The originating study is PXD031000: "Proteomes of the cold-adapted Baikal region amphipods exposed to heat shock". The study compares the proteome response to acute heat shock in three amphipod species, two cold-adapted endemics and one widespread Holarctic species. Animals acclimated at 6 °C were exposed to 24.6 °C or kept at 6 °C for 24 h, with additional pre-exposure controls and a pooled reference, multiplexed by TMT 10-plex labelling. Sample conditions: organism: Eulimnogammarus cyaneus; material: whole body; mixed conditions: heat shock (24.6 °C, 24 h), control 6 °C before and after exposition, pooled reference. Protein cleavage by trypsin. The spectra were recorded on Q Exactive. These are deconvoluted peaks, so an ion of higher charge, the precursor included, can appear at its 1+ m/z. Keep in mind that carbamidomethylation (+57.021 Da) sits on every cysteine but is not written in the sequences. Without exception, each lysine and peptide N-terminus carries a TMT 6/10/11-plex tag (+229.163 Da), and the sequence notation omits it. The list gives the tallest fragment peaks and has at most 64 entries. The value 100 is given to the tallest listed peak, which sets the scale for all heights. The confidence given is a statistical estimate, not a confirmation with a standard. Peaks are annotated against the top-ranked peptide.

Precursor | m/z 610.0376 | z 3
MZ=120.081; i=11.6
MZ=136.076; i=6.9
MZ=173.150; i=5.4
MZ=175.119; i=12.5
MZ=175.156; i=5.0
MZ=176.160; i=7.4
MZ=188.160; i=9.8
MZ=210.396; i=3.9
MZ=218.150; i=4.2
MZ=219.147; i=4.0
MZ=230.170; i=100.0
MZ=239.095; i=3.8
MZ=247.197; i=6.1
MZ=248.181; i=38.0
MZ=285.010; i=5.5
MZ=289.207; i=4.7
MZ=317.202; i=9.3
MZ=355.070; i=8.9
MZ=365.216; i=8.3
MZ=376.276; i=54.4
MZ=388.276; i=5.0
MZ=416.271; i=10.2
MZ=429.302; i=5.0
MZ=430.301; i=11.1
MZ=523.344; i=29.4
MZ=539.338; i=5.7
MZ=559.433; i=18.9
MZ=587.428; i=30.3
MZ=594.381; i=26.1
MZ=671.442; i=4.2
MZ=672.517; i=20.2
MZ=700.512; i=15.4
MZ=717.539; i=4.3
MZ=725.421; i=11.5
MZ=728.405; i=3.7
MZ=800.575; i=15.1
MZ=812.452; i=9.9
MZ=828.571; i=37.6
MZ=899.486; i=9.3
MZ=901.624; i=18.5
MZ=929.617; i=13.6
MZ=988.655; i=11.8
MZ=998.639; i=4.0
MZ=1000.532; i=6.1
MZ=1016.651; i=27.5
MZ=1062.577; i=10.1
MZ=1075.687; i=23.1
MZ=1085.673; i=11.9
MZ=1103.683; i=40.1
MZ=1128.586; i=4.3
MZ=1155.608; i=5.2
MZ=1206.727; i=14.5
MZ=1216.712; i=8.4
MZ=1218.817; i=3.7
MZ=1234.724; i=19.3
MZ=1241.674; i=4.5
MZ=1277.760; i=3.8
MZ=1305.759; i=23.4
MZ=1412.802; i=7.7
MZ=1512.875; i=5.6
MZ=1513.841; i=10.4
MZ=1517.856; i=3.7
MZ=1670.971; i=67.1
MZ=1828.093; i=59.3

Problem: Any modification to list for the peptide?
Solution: Yes, namely oxidation on M7.

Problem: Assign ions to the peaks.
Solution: 376.276 is y1+; 523.344 is y2+; 594.381 is y3+; 812.452 is y5+; 899.486 is y6+; 1000.532 is y7+; 1128.586 is y8+; 1241.674 is y9+; 587.428 is b1+; 700.512 is b2+; 828.571 is b3+; 929.617 is b4+; 1016.651 is b5+; 1234.724 is b7+; 1305.759 is b8+; 998.639 is b5-H2O+; 1216.712 is b7-H2O+; 559.433 is a1+; 672.517 is a2+; 800.575 is a3+; 901.624 is a4+; 988.655 is a5+; 1206.727 is a7+; 1277.760 is a8+; 1828.093 is p+; 120.081 is immonium F; 230.170 is whole tag

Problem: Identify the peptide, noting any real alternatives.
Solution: KIQTSAM(+15.99)AFK 99%

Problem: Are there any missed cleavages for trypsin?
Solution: 1 left uncut: after K1.

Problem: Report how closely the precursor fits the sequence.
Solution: Theoretical m/z = 610.0372, thus error = +0.7 ppm.